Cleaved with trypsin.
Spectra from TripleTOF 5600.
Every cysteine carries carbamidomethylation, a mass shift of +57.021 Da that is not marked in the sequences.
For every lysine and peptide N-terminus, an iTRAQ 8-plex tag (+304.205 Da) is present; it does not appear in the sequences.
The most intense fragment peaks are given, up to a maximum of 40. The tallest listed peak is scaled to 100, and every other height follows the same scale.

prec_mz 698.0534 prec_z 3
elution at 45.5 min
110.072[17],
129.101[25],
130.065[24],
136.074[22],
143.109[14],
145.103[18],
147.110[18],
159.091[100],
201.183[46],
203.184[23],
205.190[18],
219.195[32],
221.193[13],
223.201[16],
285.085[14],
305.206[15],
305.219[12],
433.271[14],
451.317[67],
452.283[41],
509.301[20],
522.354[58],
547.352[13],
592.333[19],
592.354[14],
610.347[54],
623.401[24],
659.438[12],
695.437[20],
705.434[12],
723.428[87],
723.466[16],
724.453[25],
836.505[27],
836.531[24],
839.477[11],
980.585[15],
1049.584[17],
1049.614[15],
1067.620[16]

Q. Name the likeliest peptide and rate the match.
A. FGTLLSGSWDTTAK
Match confidence: firm

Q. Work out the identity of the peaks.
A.
159.091 → imm. W
723.428 → b4
451.317 → y1
522.354 → y2
610.347 → b3
452.283 → b1
724.453 → y4
836.531 → b5
623.401 → y3
509.301 → b2
695.437 → a4
592.333 → b3-H2O
1049.584 → b8-H2O
1067.620 → b8
980.585 → b7
705.434 → b4-H2O
839.477 → y5